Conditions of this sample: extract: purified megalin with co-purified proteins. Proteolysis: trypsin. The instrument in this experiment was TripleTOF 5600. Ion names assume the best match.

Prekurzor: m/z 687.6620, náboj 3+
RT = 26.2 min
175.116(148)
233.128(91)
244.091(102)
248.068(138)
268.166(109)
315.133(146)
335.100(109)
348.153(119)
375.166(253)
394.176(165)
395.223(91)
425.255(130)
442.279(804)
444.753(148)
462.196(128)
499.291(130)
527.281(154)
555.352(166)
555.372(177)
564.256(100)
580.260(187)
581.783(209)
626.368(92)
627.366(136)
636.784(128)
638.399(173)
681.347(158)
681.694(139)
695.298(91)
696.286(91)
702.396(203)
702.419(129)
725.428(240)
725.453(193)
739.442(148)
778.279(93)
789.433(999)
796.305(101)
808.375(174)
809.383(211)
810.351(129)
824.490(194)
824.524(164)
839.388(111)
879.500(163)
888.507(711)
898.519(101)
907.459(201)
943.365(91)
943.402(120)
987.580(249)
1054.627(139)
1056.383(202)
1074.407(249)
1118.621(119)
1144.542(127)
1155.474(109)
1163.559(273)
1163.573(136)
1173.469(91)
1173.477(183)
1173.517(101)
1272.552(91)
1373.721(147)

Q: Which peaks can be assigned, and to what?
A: 175.116 [y1], 442.279 [y4], 555.352 [y5], 702.396 [y6], 789.433 [y7], 395.223 [y7^2+], 888.507 [y8], 444.753 [y8^2+], 987.580 [y9], 1118.621 [y10], 907.459 [y16^2+], 248.068 [b2], 335.100 [b3], 796.305 [b7], 943.365 [b8], 1074.407 [b9], 1173.469 [b10], 1272.552 [b11], 425.255 [y4-NH3], 638.399 [y6-CH4SO], 778.279 [b7-H2O], 1056.383 [b9-H2O], 1155.474 [b10-H2O], 268.166 [internal PAV], 375.166 [internal PYN]

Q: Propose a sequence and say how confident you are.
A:
1) SC(+57.02)SPYNSFMVVSM(+15.99)LPAVR	99%

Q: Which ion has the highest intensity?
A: m/z 789.433 corresponds to y7, i.e. the last 7 residues (SMLPAVR), charge 1+.

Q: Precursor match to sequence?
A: Theory gives m/z 687.6583; the error is then +5.4 ppm.

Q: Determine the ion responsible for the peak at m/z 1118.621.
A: At m/z 1118.621: y10, corresponding to the last 10 residues (MVVSMLPAVR), charge 1+.

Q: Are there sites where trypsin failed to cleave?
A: No site was missed.